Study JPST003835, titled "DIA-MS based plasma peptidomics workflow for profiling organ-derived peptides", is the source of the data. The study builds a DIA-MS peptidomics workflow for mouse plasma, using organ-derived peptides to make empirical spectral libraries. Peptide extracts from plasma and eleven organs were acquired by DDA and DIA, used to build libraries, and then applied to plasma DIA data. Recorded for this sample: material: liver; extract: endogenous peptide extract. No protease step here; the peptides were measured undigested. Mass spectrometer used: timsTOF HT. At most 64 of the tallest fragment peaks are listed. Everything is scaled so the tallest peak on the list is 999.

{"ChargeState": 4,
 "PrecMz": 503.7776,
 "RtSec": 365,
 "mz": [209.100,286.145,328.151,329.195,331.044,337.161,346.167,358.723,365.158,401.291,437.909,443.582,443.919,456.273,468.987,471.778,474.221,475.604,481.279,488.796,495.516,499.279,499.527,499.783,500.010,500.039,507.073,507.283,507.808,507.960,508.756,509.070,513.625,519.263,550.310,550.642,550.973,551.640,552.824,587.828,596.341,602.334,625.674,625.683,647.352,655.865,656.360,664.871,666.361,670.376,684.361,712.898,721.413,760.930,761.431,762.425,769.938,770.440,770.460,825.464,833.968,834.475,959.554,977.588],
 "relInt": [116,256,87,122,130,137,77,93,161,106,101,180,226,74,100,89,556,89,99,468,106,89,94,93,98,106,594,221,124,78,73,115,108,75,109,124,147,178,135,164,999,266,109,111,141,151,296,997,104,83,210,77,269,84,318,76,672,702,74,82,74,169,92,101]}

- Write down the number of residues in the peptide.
  17 residues.

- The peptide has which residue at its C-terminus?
  The residue is arginine (R).

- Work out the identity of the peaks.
  y10++ 596.34
y11++ 664.87
y13++ isotope 770.44
y13++ 769.94
b4 474.22
y8++ 488.80
y13-NH3++ 761.43
y11-NH3++ 656.36
y12++ 721.41
b5++ 286.15
y11+++ isotope 443.92
b6 684.36
y11+++ 443.58
y10-NH3++ 587.83
y11-H2O++ 655.87
AHQ internal 337.16
y9++ 552.82
b2 209.10
y16+++ 625.67
y13+++ 513.63
y3 401.29
y12+++ 481.28
prec-NH3++++ 499.53
y8-NH3 959.55
prec-H2O++++ 499.28
b3-H2O 328.15
y13-H2O++ 760.93
y14-NH3++ 825.46
b3 346.17
y12-NH3++ 712.90
y14++ 833.97

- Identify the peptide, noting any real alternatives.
  HAHQPLHSQPQGHRLLR - secure